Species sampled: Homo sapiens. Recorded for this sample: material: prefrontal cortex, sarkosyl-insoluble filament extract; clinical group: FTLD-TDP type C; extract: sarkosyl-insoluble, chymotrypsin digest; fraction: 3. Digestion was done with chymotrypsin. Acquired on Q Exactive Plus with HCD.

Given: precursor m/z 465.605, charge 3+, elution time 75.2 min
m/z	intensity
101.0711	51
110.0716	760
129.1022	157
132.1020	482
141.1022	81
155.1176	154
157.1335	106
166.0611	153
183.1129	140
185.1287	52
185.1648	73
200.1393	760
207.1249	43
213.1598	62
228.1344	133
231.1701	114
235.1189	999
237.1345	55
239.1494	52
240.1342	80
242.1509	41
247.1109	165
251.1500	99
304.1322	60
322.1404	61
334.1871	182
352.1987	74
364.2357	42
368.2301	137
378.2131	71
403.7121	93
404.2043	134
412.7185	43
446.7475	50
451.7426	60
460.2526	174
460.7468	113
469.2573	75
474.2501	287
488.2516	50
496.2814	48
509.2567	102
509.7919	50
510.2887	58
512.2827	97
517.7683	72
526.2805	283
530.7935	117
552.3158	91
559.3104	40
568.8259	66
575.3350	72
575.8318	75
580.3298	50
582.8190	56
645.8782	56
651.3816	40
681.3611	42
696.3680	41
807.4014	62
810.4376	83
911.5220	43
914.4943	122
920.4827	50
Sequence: NIQKESTLHLVL (very strong)
Chemical formula: C62H107N17O19
Calculated mass: 1393.7929 Da
Explained intensity: 41%
Bonds covered: 6 of 11
Peak assignments:
  110.0716 imm. H
  200.1393 a2
  132.1020 y1
  526.2805 b9^2+
  334.1871 int TLH-18
  228.1344 b2
  914.4943 b8
  231.1701 y2
  575.8318 y10-17^2+
  352.1987 int TLH
  575.3350 y10-18^2+
  517.7683 b9-17^2+
  213.1598 y2-18
  582.8190 b10^2+
  101.0711 imm. Q
  911.5220 y8
  364.2357 int LHL